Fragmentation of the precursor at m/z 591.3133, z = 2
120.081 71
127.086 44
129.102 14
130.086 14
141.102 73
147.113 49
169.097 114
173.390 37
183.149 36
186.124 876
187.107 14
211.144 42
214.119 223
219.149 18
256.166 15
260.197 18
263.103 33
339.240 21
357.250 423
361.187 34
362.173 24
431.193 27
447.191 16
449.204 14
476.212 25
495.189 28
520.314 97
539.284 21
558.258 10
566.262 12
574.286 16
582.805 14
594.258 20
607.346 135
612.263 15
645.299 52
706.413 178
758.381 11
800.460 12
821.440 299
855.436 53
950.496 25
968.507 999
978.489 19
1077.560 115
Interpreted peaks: 147.11 -> y1, 260.20 -> y2, 357.25 -> y3, 520.31 -> y4, 607.35 -> y5, 706.41 -> y6, 821.44 -> y7, 968.51 -> y8, 214.12 -> b2, 361.19 -> b3, 476.21 -> b4, 129.10 -> y1-H2O, 130.09 -> y1-NH3, 339.24 -> y3-H2O, 950.50 -> y8-H2O, 558.26 -> b5-NH3, 186.12 -> a2, 582.81 -> precursor-NH3++, 169.10 -> int. VS-H2O, 183.15 -> int. PI-CO, 187.11 -> int. VS, 211.14 -> int. PI, 263.10 -> int. FD, 362.17 -> int. VFD, 449.20 -> int. FDVS, 120.08 -> immonium F
Ranked matches:
1. NVFDVSYPIK | firm, 99%
Chemical formula: C56H84N12O16; Precursor error: -0.7 ppm; Intensity explained: 86%; Bond coverage: 8 of 9; Taxon: Ferrimicrobium acidiphilum; Observed mass: 1180.612 Da; Stretches of unproven order: N1-V2

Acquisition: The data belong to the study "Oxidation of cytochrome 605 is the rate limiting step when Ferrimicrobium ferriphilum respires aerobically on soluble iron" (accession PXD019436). Sampled organism(s): Ferrimicrobium acidiphilum DSM 19497. The sample: run type: fraction series; strain: DSM 19497; material: cells; fraction: basic reverse phase fraction 11. Digestion was done with trypsin. MS/MS on Orbitrap Fusion, fragmentation by HCD.